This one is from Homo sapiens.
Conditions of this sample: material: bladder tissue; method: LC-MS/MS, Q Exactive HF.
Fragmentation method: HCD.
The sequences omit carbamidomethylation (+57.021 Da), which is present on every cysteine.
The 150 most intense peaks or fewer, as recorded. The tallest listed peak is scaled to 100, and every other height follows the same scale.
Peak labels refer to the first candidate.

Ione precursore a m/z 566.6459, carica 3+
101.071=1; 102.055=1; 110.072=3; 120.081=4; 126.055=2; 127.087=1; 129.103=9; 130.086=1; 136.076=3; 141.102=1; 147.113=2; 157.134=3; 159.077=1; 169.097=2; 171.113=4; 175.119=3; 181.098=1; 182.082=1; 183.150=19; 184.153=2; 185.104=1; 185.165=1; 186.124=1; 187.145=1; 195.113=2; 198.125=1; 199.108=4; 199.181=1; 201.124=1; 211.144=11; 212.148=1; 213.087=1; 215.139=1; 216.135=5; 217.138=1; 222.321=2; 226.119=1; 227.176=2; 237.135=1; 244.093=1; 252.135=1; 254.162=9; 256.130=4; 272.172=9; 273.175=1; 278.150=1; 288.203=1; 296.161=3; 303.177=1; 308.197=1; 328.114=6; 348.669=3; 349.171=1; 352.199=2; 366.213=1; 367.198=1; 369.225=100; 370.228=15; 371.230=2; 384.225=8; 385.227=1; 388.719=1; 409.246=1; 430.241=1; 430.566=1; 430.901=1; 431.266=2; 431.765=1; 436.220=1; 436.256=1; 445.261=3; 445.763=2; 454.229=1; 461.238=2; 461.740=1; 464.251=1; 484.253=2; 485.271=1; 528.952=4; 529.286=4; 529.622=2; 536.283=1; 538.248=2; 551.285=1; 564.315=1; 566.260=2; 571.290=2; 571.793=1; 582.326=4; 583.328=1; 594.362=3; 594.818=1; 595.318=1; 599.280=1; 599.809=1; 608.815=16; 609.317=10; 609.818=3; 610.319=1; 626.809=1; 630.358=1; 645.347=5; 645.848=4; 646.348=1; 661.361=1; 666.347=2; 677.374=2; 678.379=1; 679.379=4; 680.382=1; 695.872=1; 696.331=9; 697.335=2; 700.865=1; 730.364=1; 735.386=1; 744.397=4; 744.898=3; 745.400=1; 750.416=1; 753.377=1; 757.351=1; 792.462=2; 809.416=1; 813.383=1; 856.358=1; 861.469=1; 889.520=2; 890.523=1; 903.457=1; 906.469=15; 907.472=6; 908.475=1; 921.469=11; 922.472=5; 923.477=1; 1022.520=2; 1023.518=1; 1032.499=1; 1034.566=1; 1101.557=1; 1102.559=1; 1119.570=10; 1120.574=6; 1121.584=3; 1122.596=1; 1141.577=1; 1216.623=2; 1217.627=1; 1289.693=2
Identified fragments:
* 272.172 = y2
* 369.225 = y3
* 484.253 = y4
* 599.280 = y5
* 696.331 = y6
* 348.669 = y6++
* 809.416 = y7
* 906.469 = y8
* 1034.566 = y9
* 1289.693 = y12
* 645.347 = y12++
* 695.872 = y13++
* 464.251 = y13+++
* 744.397 = y14++
* 528.952 = y15+++
* 211.144 = b2
* 308.197 = b3
* 409.246 = b4
* 792.462 = b8
* 889.520 = b9
* 445.261 = b9++
* 254.162 = y2-H2O
* 352.199 = y3-NH3
* 735.386 = y14-H2O++
* 436.256 = b9-H2O++
* 183.150 = a2
* 141.102 = int PA-CO
* 159.077 = int AS
* 169.097 = int PA
* 171.113 = int PT-CO
* 181.098 = int PT-H2O
* 195.113 = int PP
* 198.125 = int SK-H2O
* 199.108 = int PT
* 213.087 = int PD
* 216.135 = int SK
* 256.130 = int PAS
* 278.150 = int PPT-H2O
* 296.161 = int PPT
* 328.114 = int PDD
* 367.198 = int PTPA
* 384.225 = int PASK
* 454.229 = int PTPAS
* 538.248 = int PLPDD
* 551.285 = int PPTPAS
* 582.326 = int PTPASK
* 594.362 = int PASKPL
* 184.153 = a2 M+1
* 212.148 = b2 M+1
* 217.138 = int SK M+1
* 273.175 = y2 M+1
* 349.171 = y6++ M+1
* 370.228 = y3 M+1
* 371.230 = y3 M+2
* 385.227 = int PASK M+1
* 445.763 = b9++ M+1
* 529.286 = y15+++ M+1
* 529.622 = y15+++ M+2
* 583.328 = int PTPASK M+1
* 645.848 = y12++ M+1
* 646.348 = y12++ M+2
* 697.335 = y6 M+1
* 744.898 = y14++ M+1
* 745.400 = y14++ M+2
* 890.523 = b9 M+1
* 907.472 = y8 M+1
* 908.475 = y8 M+2
Peptide: LPPTPASKPLPDDPRP
Estimated confidence: 99%
Molecular formula: C77H124N20O23
Calculated mass: 1696.9148 Da
Cleavages seen: 12 of 15
From protein: NF-kappa-B inhibitor beta (NFKBIB, Q15653)
Position in protein: 340-355
Taxon: Homo sapiens